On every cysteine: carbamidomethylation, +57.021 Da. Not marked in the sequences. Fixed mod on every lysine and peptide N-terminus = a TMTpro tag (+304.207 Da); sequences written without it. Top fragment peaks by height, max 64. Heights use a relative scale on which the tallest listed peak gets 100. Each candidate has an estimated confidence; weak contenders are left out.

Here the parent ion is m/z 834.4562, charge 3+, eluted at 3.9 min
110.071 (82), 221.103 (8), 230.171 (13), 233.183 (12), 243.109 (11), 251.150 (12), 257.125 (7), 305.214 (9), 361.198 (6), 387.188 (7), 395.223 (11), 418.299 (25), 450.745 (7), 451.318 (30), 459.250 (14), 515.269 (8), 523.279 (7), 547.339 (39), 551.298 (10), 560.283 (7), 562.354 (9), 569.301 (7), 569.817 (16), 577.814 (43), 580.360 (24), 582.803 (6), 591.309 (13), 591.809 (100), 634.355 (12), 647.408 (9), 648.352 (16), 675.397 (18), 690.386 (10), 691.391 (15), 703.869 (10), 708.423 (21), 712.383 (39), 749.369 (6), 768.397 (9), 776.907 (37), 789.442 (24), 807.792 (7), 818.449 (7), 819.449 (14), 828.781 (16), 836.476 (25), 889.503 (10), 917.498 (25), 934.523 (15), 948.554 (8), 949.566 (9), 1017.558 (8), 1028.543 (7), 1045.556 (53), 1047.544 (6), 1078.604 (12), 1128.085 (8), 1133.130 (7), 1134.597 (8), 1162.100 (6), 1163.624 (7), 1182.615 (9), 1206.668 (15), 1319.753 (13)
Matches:
#1 LEQNQQHLQELQQEK	99%
Monoisotopic mass: 2500.3531 Da
Precursor error: -2.5 ppm
Explained intensity: 71%
Cleavages seen: 14 of 14
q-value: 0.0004
Protein's organism: Homo sapiens
Precursor neutral mass: 2500.347 Da
Fragment annotation:
| m/z | ion |
|---|---|
| 110.07 | immonium H |
| 243.11 | internal QN |
| 251.15 | internal HL |
| 257.13 | internal QQ |
| 305.21 | cleaved tag |
| 418.30 | b1 |
| 451.32 | y1 |
| 547.34 | b2 |
| 562.35 | y2-H2O |
| 580.36 | y2 |
| 582.80 | b7-H2O^2 |
| 591.81 | b7^2 |
| 647.41 | a3 |
| 648.35 | b8^2 |
| 675.40 | b3 |
| 691.39 | y3-NH3 |
| 703.87 | b9-NH3^2 |
| 708.42 | y3 |
| 712.38 | b9^2 |
| 768.40 | b10-NH3^2 |
| 776.91 | b10^2 |
| 789.44 | b4 |
| 819.45 | y4-NH3 |
| 828.78 | precursor-NH3^3 |
| 836.48 | y4 |
| 889.50 | a5 |
| 917.50 | b5 |
| 949.57 | y5 |
| 1017.56 | a6 |
| 1045.56 | b6 |
| 1078.60 | y6 |
| 1182.62 | b7 |
| 1206.67 | y7 |
| 1319.75 | y8 |

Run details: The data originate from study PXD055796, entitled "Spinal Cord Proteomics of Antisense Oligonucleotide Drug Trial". The sample comes from Homo sapiens. Proteins were digested with trypsin. Recorded with HCD fragmentation (instrument: Orbitrap Astral).